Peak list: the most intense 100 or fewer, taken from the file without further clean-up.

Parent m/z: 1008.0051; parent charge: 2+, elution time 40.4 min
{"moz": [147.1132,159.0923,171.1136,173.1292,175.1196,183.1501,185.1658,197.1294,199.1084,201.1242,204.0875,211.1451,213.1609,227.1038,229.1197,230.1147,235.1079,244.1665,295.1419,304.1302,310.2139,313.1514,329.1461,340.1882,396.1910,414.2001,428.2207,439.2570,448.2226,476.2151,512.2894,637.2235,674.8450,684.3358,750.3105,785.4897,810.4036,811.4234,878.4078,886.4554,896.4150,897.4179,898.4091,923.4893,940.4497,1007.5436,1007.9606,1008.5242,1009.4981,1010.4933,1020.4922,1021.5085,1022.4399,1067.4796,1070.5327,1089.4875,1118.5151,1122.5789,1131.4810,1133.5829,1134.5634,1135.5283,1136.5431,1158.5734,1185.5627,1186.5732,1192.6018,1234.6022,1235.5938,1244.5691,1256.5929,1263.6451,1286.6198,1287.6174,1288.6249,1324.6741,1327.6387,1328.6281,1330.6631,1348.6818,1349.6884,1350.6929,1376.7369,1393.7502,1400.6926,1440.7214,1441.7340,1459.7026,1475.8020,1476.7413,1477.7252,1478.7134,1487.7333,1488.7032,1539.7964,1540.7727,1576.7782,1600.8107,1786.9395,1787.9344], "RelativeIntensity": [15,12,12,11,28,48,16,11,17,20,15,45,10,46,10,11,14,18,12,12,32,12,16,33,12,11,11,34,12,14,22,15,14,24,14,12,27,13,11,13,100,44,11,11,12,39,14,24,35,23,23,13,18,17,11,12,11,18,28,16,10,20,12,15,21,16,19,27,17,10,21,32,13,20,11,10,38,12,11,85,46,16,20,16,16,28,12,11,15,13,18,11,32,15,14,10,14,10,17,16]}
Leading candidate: FDGGVVIAADM(+15.99)LGSYGSLAR
Confidence: highly likely, 90%
Formula: C88H139N23O29S; Error: +6.3 ppm; Explained intensity: 15%; Taxon: Equus caballus; Neutral mass: 2013.996 Da; Residues the ladder does not order: F1-V5, G13-A19
Interpreted peaks: 175.1196 y1 +R, 810.4036 y8, 923.4893 y9 +L, 1070.5327 y10 +M(+15.99), 1185.5627 y11 +D, 1256.5929 y12 +A, 1327.6387 y13 +A, 1440.7214 y14 +I, 1539.7964 y15 +V, 476.2151 b5, 1192.6018 y12-CH4SO, 811.4234 y16-NH3++, 235.1079 a2, 448.2226 a5, 1186.5732 y11 13C, 1441.7340 y14 13C
Looks chimeric with: YASIC(+57.02)QQNGIVPIVEPEILPDGDHDLK, 3+, precursor 1007.51. Ions: 147.1132 y1, 684.3358 y6, 896.4150 y8, 1009.4981 y9, 1022.4399 b9, 1122.5789 y10, 1135.5283 b10, 1348.6818 y12, 1477.7252 y13

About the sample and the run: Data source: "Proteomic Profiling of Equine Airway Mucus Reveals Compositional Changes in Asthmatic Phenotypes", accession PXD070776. The sample was taken from Equus caballus. Sample conditions: material: airway mucus from bronchoalveolar lavage fluid; extract: Alcian Blue precipitated mucus pellet, FASP tryptic digest. The protease used was trypsin. The mass spectrometer used was Q Exactive HF, with HCD as the fragmentation method.